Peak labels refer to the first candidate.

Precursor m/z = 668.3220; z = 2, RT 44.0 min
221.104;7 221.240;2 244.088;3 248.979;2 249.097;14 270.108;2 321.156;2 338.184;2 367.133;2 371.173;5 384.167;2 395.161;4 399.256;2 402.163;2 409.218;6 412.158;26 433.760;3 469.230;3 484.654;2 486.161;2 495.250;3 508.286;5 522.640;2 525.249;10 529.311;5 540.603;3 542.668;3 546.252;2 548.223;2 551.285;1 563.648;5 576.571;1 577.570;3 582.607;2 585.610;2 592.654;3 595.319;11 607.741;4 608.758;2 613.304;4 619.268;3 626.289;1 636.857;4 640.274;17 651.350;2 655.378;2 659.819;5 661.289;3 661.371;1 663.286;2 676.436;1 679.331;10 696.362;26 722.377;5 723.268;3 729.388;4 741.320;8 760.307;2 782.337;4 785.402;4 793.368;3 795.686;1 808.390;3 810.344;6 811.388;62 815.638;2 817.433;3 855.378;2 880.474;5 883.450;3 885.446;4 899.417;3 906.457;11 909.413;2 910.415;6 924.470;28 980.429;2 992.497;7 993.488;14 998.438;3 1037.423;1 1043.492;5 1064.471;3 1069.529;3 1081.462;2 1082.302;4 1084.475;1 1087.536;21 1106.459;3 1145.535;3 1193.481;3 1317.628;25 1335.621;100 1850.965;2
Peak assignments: 338.184 [y2], 409.218 [y3], 508.286 [y4], 595.319 [y5], 696.362 [y6], 811.388 [y7], 924.470 [y8], 1087.536 [y9], 249.097 [b2], 412.158 [b3], 525.249 [b4], 640.274 [b5], 741.320 [b6], 998.438 [b9], 321.156 [y2-NH3], 679.331 [y6-NH3], 906.457 [y8-H2O], 1069.529 [y9-H2O], 810.344 [b7-H2O], 909.413 [b8-H2O], 980.429 [b9-H2O], 221.104 [a2], 384.167 [a3], 659.819 [prec-NH3++], 1335.621 [prec]
Best match: [-17.0265]-QHYLDTSVAYR
Estimated confidence: 0.99
Molecular formula: C60H86N16O19; Calculated monoisotopic mass: 1334.6255 Da; Precursor error: +2.9 ppm; Bonds covered: 8 of 10; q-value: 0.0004; Residues the ladder does not order: Q1-H2, Y10-R11

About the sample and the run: Protease: trypsin. Instrument for these spectra: timsTOF Pro.